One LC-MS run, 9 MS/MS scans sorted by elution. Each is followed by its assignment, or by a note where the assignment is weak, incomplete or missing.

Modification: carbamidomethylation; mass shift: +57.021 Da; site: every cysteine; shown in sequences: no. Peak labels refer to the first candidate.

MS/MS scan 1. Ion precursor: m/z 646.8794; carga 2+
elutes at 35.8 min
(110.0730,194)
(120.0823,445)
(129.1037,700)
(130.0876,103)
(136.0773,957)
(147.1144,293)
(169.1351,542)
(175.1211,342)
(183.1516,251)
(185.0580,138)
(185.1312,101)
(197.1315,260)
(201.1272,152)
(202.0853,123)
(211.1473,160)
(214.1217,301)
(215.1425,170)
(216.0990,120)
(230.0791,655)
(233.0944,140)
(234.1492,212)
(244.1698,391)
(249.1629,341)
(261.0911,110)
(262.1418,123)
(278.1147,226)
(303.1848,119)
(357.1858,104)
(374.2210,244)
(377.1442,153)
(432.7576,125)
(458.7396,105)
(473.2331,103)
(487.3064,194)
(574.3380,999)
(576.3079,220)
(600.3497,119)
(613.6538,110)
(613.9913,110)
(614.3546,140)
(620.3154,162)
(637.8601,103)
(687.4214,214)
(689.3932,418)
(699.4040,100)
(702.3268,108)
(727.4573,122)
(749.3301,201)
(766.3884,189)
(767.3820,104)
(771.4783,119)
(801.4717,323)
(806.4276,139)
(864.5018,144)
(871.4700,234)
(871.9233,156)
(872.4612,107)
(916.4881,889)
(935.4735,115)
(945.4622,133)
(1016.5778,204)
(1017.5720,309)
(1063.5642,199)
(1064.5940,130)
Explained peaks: 175.1211 [y1 +R] | 614.3546 [y5] | 727.4573 [y6 +L] | 864.5018 [y7 +H] | 432.7576 [y7²⁺] | 1017.5720 [b9] | 215.1425 [a2] | 637.8601 [precursor-H2O²⁺] | 110.0730 [imm(H)]
Rank 1: ELSVHLQPITR, 50%

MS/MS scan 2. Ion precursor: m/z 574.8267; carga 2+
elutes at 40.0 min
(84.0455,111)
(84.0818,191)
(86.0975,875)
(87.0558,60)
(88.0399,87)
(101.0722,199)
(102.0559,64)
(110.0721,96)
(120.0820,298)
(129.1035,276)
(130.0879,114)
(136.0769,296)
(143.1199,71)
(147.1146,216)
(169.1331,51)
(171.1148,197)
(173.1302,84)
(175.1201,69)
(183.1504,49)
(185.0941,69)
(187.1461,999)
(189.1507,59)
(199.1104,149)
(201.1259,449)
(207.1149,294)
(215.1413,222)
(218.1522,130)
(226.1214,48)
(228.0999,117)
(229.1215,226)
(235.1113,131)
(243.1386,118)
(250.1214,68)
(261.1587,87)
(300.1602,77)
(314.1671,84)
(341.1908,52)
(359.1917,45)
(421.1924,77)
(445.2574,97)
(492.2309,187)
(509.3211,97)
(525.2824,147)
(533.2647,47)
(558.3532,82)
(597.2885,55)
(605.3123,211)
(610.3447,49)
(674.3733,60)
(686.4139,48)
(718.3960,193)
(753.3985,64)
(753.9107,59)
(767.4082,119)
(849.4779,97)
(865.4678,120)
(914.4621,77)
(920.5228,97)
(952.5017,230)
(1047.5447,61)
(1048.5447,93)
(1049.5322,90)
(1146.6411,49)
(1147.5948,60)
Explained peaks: 147.1146 [y1 +K] | 218.1522 [y2 +A] | 558.3532 [y5 +LQV] | 686.4139 [y6 +Q] | 849.4779 [y7 +Y] | 920.5228 [y8 +A] | 229.1215 [b2 +DL] | 300.1602 [b3 +A] | 129.1035 [y1-H2O] | 130.0879 [y1-NH3] | 914.4621 [b8-NH3] | 88.0399 [a1] | 201.1259 [a2] | 84.0455 [imm(Q-NH3)] | 84.0818 [imm(K-NH3)] | 86.0975 [imm(L/I)] | 101.0722 [imm(Q)] | 136.0769 [imm(Y)]
Rank 1: DLAYQLQVAK, 99%
Mass error: +13.2 ppm
Explained intensity: 39%
Residues whose order the peaks leave open: D1-L2, L6-V8

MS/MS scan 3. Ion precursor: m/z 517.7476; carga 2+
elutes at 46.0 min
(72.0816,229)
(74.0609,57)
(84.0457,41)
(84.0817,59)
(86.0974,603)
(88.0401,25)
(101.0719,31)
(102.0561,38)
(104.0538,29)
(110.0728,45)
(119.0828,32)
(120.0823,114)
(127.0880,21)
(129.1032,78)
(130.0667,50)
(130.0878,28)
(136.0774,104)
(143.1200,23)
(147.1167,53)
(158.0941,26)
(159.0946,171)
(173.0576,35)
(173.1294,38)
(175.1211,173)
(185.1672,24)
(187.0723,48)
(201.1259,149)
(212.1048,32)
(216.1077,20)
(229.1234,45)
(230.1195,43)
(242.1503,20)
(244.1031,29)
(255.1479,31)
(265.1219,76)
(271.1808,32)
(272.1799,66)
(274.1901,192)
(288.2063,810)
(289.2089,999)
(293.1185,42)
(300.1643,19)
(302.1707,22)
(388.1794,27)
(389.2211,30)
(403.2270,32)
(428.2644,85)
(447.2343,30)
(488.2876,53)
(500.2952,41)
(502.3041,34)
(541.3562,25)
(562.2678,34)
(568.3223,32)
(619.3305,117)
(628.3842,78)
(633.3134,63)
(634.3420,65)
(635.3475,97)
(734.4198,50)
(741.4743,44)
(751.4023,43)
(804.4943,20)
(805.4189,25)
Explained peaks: 175.1211 [y1 +R] | 274.1901 [y2 +V] | 389.2211 [y3 +D] | 488.2876 [y4 +V] | 619.3305 [y5 +M] | 805.4189 [y6 +W] | 173.0576 [b2 +DG] | 158.0941 [y1-NH3] | 88.0401 [a1] | 72.0816 [imm(V)] | 104.0538 [imm(M)] | 159.0946 [imm(W)]
Rank 1: DGGWMVDVR, 90%
Mass error: +15.0 ppm
Explained intensity: 19%
Residues whose order the peaks leave open: D1-G2

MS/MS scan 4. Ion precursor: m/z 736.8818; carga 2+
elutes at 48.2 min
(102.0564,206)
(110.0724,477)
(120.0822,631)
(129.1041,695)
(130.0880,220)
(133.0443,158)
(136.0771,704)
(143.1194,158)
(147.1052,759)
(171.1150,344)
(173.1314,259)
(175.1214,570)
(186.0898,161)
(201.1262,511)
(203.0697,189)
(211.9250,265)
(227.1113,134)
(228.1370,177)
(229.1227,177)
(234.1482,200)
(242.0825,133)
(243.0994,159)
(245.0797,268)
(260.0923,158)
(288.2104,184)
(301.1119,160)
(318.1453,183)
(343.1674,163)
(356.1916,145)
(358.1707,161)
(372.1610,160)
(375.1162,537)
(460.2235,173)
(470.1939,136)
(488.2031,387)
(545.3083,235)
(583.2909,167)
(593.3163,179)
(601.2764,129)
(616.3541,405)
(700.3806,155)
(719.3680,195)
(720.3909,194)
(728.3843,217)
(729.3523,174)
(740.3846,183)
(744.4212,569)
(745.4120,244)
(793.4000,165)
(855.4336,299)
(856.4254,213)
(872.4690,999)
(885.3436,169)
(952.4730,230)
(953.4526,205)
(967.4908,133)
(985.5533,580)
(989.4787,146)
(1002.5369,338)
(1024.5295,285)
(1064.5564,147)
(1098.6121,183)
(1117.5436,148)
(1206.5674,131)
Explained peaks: 175.1214 [y1 +R] | 288.2104 [y2 +I] | 545.3083 [y4 +QE] | 616.3541 [y5 +A] | 744.4212 [y6 +Q] | 872.4690 [y7 +Q] | 985.5533 [y8 +L] | 1098.6121 [y9 +L] | 203.0697 [b2 +DS] | 260.0923 [b3 +G] | 375.1162 [b4 +D] | 488.2031 [b5 +L] | 601.2764 [b6 +L] | 729.3523 [b7 +Q] | 855.4336 [y7-NH3] | 242.0825 [b3-H2O] | 470.1939 [b5-H2O] | 102.0564 [imm(E)]
Rank 1: DSGDLLQQAQEIR, 99%
Mass error: +15.2 ppm
Explained intensity: 35%
Residues whose order the peaks leave open: D1-S2, Q10-E11

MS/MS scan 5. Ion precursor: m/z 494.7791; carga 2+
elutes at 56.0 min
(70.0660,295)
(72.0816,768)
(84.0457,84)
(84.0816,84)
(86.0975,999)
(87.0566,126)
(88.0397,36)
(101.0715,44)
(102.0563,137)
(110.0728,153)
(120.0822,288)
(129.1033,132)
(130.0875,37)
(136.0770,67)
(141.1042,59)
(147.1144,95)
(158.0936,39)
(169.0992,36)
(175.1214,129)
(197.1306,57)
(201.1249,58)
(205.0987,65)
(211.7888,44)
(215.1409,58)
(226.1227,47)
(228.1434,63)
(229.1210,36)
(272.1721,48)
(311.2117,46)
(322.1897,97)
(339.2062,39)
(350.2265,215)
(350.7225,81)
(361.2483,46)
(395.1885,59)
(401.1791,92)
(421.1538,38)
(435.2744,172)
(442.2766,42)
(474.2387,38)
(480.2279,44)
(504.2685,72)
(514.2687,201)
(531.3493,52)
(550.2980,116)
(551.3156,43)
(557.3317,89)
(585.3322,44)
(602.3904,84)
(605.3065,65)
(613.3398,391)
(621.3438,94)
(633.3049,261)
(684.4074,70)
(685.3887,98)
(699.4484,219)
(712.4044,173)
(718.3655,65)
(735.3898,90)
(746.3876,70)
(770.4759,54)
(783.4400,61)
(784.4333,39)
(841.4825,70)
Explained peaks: 272.1721 [y2 +RP] | 557.3317 [y4 +WV] | 685.3887 [y5 +Q] | 784.4333 [y6 +V] | 841.4825 [y7 +G] | 205.0987 [b2 +FG] | 70.0660 [imm(P)] | 72.0816 [imm(V)] | 84.0457 [imm(Q-NH3)] | 101.0715 [imm(Q)] | 120.0822 [imm(F)]
Rank 1: FGVQWVRP, 50%

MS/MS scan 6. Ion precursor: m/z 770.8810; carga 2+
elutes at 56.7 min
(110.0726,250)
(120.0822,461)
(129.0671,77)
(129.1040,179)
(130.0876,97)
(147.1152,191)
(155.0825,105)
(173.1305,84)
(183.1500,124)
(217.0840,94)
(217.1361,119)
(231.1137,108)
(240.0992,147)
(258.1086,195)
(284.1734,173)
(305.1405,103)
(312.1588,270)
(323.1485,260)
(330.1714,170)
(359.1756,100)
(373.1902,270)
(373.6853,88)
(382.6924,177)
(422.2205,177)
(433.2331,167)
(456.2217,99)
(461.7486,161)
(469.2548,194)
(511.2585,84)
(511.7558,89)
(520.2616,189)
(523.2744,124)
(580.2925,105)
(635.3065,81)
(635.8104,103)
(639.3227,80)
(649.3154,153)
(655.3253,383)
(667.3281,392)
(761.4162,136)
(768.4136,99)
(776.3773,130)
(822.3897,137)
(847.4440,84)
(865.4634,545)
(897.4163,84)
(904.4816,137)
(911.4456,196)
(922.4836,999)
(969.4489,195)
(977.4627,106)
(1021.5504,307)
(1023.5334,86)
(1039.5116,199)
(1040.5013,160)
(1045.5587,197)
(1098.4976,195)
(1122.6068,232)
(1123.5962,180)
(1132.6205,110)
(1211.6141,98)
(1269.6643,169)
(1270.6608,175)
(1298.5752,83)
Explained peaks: 147.1152 [y1 +K] | 822.3897 [y7] | 969.4489 [y8 +F] | 1098.4976 [y9 +E] | 217.0840 [b2 +DT] | 330.1714 [b3 +I] | 129.1040 [y1-H2O] | 130.0876 [y1-NH3] | 359.1756 [y6-H2O²⁺] | 312.1588 [b3-H2O] | 120.0822 [imm(F)]
Rank 1: DTILEFSQNMNTK, 99%
Mass error: +15.3 ppm
Explained intensity: 18%
Residues whose order the peaks leave open: D1-T2, S7-T12

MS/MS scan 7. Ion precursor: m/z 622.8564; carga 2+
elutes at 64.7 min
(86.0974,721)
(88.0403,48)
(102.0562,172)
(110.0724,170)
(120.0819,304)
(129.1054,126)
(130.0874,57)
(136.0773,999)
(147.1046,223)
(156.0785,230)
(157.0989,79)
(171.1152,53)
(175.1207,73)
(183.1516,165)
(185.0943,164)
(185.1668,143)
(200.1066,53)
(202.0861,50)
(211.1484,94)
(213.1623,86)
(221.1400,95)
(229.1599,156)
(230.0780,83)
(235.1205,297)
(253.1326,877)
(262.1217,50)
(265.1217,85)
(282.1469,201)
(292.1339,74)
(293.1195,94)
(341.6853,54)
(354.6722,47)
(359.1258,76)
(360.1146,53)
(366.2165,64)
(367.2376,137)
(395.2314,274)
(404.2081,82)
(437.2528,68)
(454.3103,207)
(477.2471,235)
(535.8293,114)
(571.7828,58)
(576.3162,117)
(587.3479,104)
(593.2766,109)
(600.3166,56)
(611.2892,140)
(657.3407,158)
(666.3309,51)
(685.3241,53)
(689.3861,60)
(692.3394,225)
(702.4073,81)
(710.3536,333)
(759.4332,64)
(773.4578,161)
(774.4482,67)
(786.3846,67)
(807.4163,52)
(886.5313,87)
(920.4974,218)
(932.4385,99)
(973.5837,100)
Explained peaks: 454.3103 [y4] | 702.4073 [y6 +FT] | 773.4578 [y7 +A] | 886.5313 [y8 +L] | 973.5837 [y9 +S] | 130.0874 [y1-NH3] | 86.0974 [imm(L/I)] | 120.0819 [imm(F)]
Rank 1: SSPSLAFTPPIK, 75%

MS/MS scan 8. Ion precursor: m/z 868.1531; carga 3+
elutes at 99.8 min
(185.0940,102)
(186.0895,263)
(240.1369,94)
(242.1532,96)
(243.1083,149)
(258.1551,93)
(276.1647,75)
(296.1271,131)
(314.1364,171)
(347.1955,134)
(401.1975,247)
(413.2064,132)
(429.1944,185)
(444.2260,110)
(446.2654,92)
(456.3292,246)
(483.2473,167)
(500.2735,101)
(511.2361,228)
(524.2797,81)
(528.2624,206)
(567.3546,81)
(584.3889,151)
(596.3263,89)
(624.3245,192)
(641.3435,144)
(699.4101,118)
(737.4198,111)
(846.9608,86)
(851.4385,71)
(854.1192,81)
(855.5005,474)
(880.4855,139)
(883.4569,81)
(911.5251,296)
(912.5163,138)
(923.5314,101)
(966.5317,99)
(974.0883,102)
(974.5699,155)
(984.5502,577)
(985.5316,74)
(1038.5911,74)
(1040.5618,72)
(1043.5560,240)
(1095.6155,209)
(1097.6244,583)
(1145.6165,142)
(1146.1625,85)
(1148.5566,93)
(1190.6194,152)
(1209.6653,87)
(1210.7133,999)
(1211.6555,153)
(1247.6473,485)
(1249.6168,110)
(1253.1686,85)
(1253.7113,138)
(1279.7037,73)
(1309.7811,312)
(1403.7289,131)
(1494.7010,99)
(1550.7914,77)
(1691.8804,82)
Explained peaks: 911.5251 [y8] | 1040.5618 [y9 +E] | 923.5314 [y16²⁺] | 1038.5911 [y18²⁺ +ET] | 1095.6155 [y19²⁺ +N] | 1209.6653 [y21²⁺ +EV] | 1253.1686 [y22²⁺ +S] | 185.0940 [b2 +PS] | 314.1364 [b3 +E] | 413.2064 [b4 +V] | 1691.8804 [b15] | 699.4101 [y6-H2O] | 296.1271 [b3-H2O]
Rank 1: PSEVNETILRPLNVEPPLTDLQK, 85%
Mass error: +13.9 ppm
Explained intensity: 15%
Residues whose order the peaks leave open: E6-T7, I8-V14, P16-K23

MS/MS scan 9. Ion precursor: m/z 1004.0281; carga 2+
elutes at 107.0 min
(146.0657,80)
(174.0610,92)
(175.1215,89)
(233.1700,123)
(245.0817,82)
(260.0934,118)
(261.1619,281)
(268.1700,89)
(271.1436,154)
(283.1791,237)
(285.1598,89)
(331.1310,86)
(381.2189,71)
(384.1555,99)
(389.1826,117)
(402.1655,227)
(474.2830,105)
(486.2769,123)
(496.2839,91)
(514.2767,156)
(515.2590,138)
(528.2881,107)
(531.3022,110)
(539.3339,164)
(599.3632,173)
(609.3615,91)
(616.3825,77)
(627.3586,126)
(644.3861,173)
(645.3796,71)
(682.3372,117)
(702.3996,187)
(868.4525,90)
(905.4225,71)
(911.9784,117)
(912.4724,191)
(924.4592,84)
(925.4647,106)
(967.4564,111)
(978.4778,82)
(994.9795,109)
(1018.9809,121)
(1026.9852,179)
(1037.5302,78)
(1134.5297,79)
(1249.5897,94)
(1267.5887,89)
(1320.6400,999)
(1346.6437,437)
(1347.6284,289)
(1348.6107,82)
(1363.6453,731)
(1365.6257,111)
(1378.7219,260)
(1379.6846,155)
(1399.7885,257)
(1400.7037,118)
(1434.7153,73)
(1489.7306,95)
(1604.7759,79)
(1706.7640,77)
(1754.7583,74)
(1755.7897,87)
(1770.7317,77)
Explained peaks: 175.1215 [y1 +R] | 967.4564 [y7] | 1363.6453 [y11] | 682.3372 [y11²⁺] | 261.1619 [b2 +LF] | 531.3022 [b5 +VGN] | 644.3861 [b6 +L] | 1249.5897 [y10-NH3] | 1346.6437 [y11-NH3] | 514.2767 [b5-NH3] | 627.3586 [b6-NH3] | 233.1700 [a2] | 271.1436 [int(VGN)] | 285.1598 [int(GNL)]
Rank 1: LFVGNLPADITEDEFK(+43.01)R, 30%

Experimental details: Source organism: Homo sapiens. Human proximal tubular HK-2 cells were exposed to sodium oxalate (with sodium selenite also studied) to investigate oxalate-induced injury and ferroptosis by label-free proteomics. These runs hold untreated HK-2 cells and sodium oxalate-treated cells, three replicates each. Recorded for this sample: strain: HK-2; material: cells. Proteolysis: trypsin. Acquisition details: instrument Q Exactive, fragmentation HCD.